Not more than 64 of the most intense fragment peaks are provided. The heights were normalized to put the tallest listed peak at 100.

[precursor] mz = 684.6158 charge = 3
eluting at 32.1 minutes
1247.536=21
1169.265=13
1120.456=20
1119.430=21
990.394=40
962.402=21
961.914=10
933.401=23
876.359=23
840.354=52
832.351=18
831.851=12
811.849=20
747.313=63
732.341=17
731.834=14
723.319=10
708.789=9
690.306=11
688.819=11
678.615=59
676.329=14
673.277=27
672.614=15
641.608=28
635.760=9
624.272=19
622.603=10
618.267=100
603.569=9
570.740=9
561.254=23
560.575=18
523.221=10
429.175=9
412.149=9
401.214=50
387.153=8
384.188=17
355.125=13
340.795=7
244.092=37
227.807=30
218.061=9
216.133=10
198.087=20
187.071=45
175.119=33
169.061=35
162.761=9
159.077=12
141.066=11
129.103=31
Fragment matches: 175.119 y1; 401.214 y3; 561.254 y4; 618.267 y5; 747.313 y6; 876.359 y7; 990.394 y8; 1119.430 y9; 1247.536 y10; 624.272 y10^2+; 731.834 y12^2+; 811.849 y13^2+; 840.354 y14^2+; 961.914 y17^2+; 641.608 y17^3+; 187.071 b2; 244.092 b3; 933.401 b9; 384.188 y3-17; 723.319 y12-17^2+; 831.851 y14-17^2+; 169.061 b2-18; 355.125 b4-18; 412.149 b5-18; 523.221 b10-17^2+; 708.789 b13-18^2+; 159.077 a2; 678.615 p-18^3+; 216.133 SK internal; 218.061 GC[Carbamidomethyl] internal; 732.341 y12^2+ iso1; 832.351 y14-17^2+ iso1
Match: EGGEGC[Carbamidomethyl]SKKENEEGC[Carbamidomethyl]PER (prob. 99%)
Mods: carbamidomethylation on C6 and carbamidomethylation on C15; Formula: C78H126N26O35S2; Matched intensity: 74%; Taxon: Mus musculus; Neutral mass: 2050.826 Da

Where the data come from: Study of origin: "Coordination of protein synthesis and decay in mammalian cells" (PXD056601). Taxonomy: Mus musculus. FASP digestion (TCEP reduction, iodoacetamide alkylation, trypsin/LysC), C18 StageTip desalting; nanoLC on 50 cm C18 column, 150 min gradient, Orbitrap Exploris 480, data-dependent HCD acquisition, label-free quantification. Proteins were cut into peptides with trypsin. Which instrument and fragmentation? Orbitrap Exploris 480 and HCD.